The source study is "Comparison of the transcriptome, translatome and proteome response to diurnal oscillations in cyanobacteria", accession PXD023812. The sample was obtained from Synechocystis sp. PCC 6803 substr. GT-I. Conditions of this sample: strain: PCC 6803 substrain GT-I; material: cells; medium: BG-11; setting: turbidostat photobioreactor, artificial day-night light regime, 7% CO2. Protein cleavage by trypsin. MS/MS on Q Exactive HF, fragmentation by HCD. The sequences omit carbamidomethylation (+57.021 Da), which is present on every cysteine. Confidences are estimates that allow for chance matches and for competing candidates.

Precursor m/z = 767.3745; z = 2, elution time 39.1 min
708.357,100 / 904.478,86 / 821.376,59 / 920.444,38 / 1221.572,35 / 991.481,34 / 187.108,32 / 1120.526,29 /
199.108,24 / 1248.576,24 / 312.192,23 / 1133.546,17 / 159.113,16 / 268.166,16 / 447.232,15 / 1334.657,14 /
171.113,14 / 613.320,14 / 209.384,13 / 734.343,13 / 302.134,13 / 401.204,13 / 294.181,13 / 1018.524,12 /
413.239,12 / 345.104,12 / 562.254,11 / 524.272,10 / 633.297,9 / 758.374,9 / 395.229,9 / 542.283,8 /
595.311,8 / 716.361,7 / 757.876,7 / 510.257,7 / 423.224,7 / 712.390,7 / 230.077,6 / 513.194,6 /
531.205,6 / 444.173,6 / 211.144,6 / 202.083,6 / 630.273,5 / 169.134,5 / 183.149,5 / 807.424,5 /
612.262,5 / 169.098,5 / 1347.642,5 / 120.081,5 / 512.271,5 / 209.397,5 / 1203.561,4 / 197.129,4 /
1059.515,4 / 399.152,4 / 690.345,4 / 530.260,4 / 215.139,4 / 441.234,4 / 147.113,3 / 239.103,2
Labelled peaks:
147.11 y1 +K
423.22 y3 +FE
510.26 y4 +S
708.36 y6 +PT
807.42 y7 +V
904.48 y8 +P
1018.52 y9 +N
1133.55 y10 +N(+0.98)
1248.58 y11 +D
1347.64 y12 +V
187.11 b2 +VS
401.20 b4 +VD
630.27 b6 +N(+0.98)N
690.35 y6-H2O
169.10 b2-H2O
268.17 b3-H2O
612.26 b6-H2O
159.11 a2
758.37 prec-H2O^2
169.13 PV-CO internal
171.11 PT-CO internal
197.13 PV internal
199.11 PT internal
202.08 N(+0.98)N-CO internal
230.08 N(+0.98)N internal
294.18 PVP internal
302.13 SVD internal
345.10 DN(+0.98)N internal
395.23 PVPT internal
444.17 VDN(+0.98)N internal
562.25 PTSFE internal
120.08 immonium F
Top candidate: VSVDN(+0.98)NPVPTSFEK
Assignment confidence: probable, 95%
Could also be: nothing close
Mods: deamidation on N5
Monoisotopic mass: 1532.7359 Da
Precursor mass error: -0.9 ppm
Share of listed intensity explained: 55%
Protein match: Photosystem I P700 chlorophyll a apoprotein A1 (psaA, P29254)
Organism: Synechocystis sp.
Order taken from the database: V1-S2, P9-T10, F12-E13